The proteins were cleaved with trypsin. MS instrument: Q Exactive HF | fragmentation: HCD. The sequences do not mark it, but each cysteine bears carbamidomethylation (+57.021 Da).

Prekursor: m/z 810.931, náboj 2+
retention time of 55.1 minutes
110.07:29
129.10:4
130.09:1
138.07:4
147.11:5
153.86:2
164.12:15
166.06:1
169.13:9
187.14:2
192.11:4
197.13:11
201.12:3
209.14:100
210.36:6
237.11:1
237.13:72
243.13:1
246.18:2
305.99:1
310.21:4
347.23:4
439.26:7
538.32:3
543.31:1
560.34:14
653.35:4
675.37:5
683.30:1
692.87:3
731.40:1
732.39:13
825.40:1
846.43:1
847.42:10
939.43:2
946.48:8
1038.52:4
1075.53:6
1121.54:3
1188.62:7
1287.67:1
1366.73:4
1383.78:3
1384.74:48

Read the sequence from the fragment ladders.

Neutral precursor mass: 1619.847 Da, from m/z 810.931 at charge 2+.

y-ion series, C-terminus onward, starting at 19.018 (water plus a proton):
y1 147.11: +128.09 = K
y2 246.18: +99.07 = V
y3 347.23: +101.05 = T
y5 560.34: +213.11 = a gap that could be G + R, or N + V
y7 732.39: +172.05 = a gap that could be D + G
y8 847.42: +115.03 = D
y10 1075.53: +228.11 = a gap that could be D + L/I, or E + V, or M + P
y11 1188.62: +113.09 = L/I
y12 1287.67: +99.05 = V
y13 1384.74: +97.07 = P
From the last y ion to the whole peptide (MH+): 236.11 = a gap that could be H + V

b-ion series, N-terminus onward, starting at 1.007 (a proton):
b2 237.13: +236.12 = a gap that could be H + V
b? 675.37: +438.24 = a gap, left open
b? 946.48: +271.11 = a gap that could be D + R

Across the two ladders, b 675.37 to the complement of y 1075.53: 129.04 = E
Across the two ladders, b 675.37 to the complement of y 847.42: 99.07 = V
Across the two ladders, b 946.48 to the complement of y 732.39: 57.01 = G
Across the two ladders, b 946.48 to the complement of y 560.34: 115.04 = a mass that would fit D

Sequence with mass gaps: [236.12 Da]PVLEVDG[115.04 Da][213.11 Da]TVK. L = Leu or Ile.

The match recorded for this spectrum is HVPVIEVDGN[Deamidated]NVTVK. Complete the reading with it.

236.12 = HV (calculated 236.127)
115.04 = N[Deamidated] (calculated 115.027)
213.11 = NV (calculated 213.111)
The peptide's calculated mass is 1619.852 Da.

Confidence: 98%
Fragment matches:
mz,ion
110.07,imm(H)
129.10,y1-H2O
130.09,y1-NH3
147.11,y1
169.13,internal VP-CO
197.13,internal VP
201.12,internal VT
209.14,a2
237.13,b2
243.13,internal IE
246.18,y2
310.21,internal PVI
347.23,y3
439.26,internal PVIE
538.32,internal PVIEV
543.31,y5-NH3
560.34,y5
653.35,internal PVIEVD
675.37,b6
692.87,y13²⁺
732.39,y7
847.42,y8
946.48,b9
1075.53,y10
1188.62,y11
1287.67,y12
1366.73,y13-H2O
1384.74,y13